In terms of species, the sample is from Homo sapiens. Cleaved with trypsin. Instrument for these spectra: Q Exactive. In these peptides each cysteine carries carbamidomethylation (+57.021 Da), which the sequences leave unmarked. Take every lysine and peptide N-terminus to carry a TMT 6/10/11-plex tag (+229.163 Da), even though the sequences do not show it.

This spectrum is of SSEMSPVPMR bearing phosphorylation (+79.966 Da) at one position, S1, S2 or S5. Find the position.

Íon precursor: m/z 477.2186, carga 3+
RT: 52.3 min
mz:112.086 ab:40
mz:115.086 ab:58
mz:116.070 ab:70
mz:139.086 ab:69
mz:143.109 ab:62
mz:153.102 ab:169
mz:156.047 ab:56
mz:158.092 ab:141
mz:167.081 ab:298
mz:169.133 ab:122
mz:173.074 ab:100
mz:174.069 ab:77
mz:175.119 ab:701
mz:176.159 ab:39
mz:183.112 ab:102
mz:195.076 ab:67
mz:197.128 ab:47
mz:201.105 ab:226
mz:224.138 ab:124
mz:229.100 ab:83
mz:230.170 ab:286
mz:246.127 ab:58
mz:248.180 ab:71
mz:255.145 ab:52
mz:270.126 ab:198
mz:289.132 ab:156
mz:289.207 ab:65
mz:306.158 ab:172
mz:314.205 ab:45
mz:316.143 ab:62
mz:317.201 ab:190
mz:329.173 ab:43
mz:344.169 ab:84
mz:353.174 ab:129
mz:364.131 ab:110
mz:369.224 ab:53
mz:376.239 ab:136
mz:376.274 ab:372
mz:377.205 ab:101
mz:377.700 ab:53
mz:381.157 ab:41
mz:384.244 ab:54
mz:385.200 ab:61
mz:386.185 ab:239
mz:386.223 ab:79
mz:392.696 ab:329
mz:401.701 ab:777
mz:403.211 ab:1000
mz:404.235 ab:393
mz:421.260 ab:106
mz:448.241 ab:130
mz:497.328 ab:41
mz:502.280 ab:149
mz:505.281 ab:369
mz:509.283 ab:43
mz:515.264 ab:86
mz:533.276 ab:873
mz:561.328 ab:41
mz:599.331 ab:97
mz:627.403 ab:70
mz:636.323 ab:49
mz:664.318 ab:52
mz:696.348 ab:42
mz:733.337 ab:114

The peptide is SSEMS(ph)PVPMR; the site is S5. The ions b2 at 404.235, b3 at 533.276 and b4 at 664.318 fit S5 and not S2. Putting the modification on S5 matches b1 at 317.201, b2 at 404.235 and b3 at 533.276; putting it on S1 does not.

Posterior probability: 0.99
Fragment matches:
  112.086 R-17 immonium
  158.092 y1-17
  169.133 int(PV-28)
  175.119 y1
  197.128 int(PV)
  201.105 int(PM-28)
  229.100 int(PM)
  230.170 tag ion
  289.132 y2-17
  289.207 a1
  306.158 y2
  317.201 b1
  376.239 a2
  385.200 y3-18
  386.185 y3-17
  386.223 b2-18
  403.211 y3
  404.235 b2
  502.280 y4
  505.281 a3
  515.264 b3-18
  533.276 b3
  599.331 y5
  636.323 a4
  664.318 b4
  733.337 b5-98